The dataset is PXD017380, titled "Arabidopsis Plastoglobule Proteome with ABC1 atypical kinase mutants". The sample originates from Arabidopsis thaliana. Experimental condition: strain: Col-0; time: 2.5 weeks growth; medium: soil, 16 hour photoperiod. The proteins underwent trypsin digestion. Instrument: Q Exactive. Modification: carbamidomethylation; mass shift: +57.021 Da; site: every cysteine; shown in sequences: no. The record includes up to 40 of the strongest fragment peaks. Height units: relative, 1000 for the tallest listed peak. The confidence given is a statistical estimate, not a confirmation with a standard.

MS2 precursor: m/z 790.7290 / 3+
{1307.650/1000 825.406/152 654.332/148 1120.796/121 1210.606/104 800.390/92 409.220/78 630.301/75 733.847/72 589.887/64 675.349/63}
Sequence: QVAANYVAM[+15.9949]VPSGQIFDSSLEK
Confidence in the match: 0.60
Neutral mass: 2369.165 Da
Ions assigned: y12 1307.650, y7 825.406, y12++ 654.332, y11 1210.606, b8-NH3 800.390